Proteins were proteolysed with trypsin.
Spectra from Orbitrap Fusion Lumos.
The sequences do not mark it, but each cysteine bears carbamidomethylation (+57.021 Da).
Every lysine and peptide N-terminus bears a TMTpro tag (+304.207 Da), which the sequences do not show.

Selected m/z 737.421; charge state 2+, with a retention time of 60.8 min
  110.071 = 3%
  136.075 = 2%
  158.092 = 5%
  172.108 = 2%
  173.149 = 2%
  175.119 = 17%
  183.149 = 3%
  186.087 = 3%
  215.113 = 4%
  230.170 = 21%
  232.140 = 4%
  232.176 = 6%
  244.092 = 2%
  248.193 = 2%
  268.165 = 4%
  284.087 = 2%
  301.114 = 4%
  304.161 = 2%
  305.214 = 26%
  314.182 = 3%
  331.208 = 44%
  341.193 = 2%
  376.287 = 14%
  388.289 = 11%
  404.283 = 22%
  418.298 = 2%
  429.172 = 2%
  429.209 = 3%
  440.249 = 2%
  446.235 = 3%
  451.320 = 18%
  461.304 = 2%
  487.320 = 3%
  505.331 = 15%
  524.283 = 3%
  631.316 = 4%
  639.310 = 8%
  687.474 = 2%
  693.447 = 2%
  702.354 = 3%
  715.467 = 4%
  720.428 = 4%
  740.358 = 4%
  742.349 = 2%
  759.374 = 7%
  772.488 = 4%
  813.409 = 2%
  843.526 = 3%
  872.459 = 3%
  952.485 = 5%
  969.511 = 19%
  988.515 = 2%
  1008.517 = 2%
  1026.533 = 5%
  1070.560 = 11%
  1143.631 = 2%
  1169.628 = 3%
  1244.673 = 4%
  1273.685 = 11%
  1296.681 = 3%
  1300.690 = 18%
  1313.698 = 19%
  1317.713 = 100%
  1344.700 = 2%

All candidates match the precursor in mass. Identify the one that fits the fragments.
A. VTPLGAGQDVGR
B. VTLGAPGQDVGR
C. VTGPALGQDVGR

Answer: A (VTPLGAGQDVGR).

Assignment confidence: very high, 99%
Peak labels: {"158.092": "y1-NH3", "175.119": "y1", "186.087": "internal-GAG", "215.113": "y2-NH3", "232.140": "y2", "268.165": "internal-PLG", "301.114": "internal-GQD", "305.214": "tag ion", "314.182": "y3-NH3", "331.208": "y3", "376.287": "a1", "404.283": "b1", "429.209": "y4-NH3", "446.235": "y4", "487.320": "b2-H2O", "505.331": "b2", "524.283": "internal-PLGAGQ", "631.316": "y6", "687.474": "a4", "702.354": "y7", "715.467": "b4", "742.349": "y8-NH3", "759.374": "y8", "772.488": "b5", "843.526": "b6", "872.459": "y9", "952.485": "y10-NH3", "969.511": "y10", "1070.560": "y11", "1143.631": "b9"}